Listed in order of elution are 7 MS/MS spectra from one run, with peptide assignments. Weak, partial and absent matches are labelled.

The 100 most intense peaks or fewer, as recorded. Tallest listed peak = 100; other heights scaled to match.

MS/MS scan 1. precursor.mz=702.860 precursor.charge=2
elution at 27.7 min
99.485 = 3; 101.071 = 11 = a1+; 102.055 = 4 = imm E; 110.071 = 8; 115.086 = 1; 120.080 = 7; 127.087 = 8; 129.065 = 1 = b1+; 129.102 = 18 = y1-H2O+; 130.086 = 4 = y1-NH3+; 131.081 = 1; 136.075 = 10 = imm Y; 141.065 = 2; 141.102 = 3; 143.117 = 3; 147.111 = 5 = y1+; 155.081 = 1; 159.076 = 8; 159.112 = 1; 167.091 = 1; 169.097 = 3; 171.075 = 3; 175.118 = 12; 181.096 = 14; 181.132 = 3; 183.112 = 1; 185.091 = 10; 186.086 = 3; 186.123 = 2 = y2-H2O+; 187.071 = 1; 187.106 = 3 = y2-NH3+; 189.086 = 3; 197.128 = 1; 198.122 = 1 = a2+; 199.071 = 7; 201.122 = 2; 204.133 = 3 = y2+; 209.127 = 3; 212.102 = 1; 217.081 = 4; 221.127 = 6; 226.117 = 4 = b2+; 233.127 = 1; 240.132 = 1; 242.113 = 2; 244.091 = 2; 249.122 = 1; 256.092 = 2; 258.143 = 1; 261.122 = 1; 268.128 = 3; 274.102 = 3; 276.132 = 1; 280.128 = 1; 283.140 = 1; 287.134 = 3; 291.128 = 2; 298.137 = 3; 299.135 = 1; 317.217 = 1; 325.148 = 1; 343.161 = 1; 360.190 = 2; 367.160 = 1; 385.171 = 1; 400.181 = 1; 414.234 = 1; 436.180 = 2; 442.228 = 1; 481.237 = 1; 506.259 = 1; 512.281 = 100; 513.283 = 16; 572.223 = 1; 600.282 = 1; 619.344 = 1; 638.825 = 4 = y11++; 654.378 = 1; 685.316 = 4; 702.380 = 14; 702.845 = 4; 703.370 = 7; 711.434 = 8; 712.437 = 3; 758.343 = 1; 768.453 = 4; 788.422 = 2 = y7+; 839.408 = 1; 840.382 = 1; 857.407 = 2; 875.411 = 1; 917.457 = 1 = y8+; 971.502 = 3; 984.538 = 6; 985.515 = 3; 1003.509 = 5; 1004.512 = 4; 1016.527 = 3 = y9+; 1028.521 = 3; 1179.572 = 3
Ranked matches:
  [Carbamidomethyl]-APYVEDVRDVGK [40%]

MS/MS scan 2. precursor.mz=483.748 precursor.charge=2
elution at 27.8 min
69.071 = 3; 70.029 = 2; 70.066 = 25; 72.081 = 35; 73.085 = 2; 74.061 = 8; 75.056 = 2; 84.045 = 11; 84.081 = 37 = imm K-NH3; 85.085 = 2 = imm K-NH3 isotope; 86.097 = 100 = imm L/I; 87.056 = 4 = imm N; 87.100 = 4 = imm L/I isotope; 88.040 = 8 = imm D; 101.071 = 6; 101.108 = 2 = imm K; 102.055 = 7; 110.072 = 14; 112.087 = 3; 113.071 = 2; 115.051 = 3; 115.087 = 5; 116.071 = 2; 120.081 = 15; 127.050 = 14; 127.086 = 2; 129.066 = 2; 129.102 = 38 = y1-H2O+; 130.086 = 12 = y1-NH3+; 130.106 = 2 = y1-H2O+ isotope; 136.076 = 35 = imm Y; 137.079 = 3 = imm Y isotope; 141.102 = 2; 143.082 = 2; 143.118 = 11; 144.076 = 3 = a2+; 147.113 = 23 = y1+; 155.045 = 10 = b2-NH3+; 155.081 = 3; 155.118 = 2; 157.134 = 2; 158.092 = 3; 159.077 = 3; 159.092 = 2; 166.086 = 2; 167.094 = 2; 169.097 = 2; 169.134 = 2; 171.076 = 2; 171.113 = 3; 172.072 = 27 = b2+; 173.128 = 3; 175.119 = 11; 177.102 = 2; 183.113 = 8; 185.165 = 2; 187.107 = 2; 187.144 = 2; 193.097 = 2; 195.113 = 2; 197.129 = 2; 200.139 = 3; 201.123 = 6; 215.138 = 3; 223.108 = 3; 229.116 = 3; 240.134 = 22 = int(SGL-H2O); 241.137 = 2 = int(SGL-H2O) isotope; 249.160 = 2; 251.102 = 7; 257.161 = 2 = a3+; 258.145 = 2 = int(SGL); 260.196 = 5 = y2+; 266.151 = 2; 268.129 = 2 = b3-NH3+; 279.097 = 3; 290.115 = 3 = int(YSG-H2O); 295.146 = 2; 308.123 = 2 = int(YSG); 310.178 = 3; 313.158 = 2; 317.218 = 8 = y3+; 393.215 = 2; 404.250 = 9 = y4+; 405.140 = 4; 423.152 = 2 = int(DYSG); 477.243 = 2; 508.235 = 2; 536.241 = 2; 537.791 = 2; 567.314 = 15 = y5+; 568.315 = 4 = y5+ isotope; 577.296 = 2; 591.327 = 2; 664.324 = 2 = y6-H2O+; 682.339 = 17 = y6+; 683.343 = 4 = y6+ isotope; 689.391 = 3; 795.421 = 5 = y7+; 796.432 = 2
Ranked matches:
  GNIDYSGLK [99%]

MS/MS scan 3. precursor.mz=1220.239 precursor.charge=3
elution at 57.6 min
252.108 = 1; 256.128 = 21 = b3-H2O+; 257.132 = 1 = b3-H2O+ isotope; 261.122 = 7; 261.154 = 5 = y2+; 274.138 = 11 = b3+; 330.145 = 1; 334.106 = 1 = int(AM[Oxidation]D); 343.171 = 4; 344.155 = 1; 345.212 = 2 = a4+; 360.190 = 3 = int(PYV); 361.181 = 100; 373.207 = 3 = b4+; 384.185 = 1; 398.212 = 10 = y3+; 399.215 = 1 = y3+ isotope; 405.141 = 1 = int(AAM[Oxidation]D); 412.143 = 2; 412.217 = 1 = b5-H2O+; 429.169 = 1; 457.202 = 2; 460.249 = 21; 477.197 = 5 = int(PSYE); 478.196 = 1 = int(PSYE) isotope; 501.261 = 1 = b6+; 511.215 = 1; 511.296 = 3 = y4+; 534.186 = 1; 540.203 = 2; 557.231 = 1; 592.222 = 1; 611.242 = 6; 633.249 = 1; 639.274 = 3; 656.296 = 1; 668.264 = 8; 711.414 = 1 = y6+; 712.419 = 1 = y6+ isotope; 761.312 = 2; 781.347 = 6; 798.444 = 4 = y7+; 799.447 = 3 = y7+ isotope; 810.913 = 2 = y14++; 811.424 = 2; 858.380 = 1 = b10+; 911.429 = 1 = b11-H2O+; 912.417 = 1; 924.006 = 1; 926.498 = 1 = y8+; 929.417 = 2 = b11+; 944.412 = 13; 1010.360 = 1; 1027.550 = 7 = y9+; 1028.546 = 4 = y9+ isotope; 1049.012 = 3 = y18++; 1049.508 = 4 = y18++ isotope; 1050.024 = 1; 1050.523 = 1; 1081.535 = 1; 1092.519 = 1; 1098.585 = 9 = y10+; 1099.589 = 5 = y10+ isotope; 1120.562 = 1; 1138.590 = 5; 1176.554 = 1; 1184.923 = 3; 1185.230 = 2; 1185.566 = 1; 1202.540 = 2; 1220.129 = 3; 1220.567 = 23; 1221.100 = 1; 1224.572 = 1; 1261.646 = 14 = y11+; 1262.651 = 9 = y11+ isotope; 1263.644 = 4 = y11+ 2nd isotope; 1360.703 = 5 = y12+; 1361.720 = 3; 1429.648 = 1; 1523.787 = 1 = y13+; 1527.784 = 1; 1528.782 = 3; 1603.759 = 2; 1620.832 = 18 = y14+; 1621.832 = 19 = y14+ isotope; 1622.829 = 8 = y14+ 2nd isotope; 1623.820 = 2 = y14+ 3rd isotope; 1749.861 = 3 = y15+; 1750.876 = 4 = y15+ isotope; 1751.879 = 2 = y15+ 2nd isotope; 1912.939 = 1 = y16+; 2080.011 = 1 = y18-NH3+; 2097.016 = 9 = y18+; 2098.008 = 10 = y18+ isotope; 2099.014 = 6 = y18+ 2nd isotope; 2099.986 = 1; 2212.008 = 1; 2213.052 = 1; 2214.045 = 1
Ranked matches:
  SSVVGANDAGAVEAAM[Oxidation]DPSYEPYVYATQSSLIHNK as its M+1 isotope [99%]

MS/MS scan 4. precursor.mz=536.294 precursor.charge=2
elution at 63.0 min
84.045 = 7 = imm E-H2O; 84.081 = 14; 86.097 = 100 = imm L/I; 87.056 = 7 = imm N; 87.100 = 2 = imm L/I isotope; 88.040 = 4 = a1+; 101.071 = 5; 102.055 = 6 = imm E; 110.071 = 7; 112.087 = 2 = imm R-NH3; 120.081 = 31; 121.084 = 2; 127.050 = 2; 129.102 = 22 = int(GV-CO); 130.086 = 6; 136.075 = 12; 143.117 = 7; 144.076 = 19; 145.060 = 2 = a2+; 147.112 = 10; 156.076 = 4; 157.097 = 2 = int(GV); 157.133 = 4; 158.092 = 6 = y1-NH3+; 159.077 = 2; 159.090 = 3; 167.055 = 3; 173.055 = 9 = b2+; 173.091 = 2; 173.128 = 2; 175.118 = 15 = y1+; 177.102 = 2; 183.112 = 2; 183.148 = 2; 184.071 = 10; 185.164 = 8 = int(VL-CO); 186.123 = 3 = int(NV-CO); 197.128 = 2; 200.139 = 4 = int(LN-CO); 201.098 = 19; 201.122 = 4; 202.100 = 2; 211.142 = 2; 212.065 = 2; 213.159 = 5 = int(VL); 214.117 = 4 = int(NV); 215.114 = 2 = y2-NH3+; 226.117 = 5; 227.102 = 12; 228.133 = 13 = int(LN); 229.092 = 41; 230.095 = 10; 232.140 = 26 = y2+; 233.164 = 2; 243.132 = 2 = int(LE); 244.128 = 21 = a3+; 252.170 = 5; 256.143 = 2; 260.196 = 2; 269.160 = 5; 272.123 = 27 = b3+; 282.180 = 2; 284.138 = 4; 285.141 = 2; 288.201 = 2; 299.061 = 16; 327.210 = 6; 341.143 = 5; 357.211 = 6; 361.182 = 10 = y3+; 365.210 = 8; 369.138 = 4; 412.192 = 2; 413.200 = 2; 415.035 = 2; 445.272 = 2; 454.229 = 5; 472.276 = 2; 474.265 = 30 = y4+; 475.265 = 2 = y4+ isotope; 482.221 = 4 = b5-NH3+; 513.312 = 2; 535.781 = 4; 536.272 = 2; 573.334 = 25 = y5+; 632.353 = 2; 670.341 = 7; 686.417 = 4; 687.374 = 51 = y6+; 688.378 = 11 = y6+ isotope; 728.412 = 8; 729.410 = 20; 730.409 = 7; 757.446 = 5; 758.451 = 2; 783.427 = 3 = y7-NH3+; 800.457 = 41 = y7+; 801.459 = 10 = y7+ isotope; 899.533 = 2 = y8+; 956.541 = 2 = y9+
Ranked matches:
  N[Deamidated]GVLNVLEGR [98%]

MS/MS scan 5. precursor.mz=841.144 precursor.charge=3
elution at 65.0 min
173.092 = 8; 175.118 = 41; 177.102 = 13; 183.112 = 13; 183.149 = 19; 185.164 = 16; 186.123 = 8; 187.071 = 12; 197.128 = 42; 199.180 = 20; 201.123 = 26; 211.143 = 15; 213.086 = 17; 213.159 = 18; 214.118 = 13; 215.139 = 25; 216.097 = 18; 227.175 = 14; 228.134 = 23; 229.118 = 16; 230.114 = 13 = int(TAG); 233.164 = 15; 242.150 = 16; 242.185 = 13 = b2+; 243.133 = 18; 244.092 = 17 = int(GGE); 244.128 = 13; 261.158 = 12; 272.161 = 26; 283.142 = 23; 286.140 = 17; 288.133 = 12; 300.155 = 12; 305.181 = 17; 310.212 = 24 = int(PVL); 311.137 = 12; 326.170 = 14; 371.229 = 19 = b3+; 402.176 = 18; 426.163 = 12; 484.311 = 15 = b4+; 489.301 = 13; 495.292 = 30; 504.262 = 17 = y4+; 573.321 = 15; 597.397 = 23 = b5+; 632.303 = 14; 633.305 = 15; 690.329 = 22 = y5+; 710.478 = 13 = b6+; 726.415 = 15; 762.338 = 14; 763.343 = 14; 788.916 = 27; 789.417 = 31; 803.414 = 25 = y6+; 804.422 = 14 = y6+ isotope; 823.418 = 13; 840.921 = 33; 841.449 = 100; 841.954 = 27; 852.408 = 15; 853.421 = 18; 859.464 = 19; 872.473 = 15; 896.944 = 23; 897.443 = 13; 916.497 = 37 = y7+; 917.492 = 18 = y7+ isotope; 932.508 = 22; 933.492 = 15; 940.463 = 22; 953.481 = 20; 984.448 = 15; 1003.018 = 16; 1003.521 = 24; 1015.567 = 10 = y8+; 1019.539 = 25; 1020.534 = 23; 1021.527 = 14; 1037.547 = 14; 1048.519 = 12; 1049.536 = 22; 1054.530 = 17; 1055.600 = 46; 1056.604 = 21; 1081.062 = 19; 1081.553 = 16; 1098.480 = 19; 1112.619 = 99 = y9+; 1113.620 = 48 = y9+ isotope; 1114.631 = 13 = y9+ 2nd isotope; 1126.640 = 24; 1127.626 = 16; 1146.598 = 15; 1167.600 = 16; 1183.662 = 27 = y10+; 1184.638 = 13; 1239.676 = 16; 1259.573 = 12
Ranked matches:
  IKELIITAGGENVAPVLIE[Carbamidomethyl]DELK [65%]
  IKELIITAGGENVAPVLIEDE[Carbamidomethyl]LK [5%]
Positional isomers that this scan does not fully resolve.

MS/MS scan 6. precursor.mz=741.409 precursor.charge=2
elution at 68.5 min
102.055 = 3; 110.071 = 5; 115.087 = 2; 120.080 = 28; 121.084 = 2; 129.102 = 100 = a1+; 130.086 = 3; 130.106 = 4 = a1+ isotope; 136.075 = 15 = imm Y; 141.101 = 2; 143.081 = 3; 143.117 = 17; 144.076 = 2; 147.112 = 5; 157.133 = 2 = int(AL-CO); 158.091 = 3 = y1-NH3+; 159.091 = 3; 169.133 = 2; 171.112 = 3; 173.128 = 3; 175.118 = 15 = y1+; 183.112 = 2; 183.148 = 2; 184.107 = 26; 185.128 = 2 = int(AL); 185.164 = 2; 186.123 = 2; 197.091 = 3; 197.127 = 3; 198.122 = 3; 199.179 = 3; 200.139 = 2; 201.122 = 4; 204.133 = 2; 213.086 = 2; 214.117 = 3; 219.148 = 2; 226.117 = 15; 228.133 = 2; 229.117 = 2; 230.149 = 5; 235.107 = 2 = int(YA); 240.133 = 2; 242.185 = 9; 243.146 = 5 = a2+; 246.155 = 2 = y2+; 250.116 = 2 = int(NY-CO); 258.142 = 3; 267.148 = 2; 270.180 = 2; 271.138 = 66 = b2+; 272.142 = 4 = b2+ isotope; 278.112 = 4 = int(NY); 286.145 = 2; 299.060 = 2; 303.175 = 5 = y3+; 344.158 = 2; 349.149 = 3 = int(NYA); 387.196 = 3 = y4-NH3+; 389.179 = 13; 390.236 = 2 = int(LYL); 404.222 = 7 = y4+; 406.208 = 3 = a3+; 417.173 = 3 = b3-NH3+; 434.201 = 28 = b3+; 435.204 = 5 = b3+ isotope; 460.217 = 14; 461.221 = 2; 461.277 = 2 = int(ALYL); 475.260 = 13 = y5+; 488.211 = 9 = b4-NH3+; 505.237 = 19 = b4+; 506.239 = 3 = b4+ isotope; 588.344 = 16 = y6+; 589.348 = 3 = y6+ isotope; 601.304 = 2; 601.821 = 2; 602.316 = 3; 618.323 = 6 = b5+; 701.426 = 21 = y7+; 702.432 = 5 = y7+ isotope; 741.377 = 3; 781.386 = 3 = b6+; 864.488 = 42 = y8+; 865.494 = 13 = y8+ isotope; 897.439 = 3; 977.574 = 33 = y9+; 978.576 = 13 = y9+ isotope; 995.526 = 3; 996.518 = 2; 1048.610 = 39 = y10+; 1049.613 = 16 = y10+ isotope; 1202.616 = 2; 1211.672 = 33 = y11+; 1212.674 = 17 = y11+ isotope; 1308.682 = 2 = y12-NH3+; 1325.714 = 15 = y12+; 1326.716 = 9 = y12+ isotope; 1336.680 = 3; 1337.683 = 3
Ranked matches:
  [Carbamidomethyl]-VNYALYLLATGAR [85%]

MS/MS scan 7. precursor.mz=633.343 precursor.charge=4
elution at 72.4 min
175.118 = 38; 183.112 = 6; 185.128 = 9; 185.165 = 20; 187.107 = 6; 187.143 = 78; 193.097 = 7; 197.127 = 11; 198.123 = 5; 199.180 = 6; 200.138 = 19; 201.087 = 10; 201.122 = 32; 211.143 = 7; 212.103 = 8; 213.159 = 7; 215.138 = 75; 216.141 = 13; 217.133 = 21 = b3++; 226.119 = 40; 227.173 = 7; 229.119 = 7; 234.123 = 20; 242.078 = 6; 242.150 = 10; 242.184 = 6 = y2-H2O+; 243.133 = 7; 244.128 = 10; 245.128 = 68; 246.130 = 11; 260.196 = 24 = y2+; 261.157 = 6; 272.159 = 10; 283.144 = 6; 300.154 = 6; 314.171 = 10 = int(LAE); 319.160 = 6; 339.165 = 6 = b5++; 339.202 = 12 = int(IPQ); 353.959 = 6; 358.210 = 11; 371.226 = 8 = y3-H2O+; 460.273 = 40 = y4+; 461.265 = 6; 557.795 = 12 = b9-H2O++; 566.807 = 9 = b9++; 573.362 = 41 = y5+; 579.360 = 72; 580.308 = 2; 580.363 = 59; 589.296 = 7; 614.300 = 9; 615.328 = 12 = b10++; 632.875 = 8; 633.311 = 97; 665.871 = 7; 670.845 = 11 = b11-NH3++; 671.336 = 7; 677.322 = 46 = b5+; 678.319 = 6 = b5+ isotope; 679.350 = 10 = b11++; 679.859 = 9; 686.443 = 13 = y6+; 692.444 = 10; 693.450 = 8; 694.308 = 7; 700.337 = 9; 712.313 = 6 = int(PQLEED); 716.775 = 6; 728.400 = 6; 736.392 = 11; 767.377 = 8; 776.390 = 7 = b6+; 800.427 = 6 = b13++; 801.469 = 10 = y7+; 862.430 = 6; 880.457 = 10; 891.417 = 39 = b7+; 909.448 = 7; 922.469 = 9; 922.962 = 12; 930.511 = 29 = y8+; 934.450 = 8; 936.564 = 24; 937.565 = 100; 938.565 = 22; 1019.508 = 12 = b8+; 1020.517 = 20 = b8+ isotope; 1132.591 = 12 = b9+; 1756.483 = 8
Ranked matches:
  IRYEDVDKIPQLEEDILAEIK as its M+1 isotope [99%]

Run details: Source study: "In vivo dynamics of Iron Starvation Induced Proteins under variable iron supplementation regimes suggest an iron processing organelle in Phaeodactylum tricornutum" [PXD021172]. Sampled organism(s): Phaeodactylum tricornutum. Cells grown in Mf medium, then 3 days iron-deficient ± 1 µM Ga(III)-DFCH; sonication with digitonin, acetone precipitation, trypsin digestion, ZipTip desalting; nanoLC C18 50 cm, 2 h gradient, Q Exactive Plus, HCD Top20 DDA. Sample details: material: cells. Protease used: trypsin. Instrument used: Q Exactive Plus.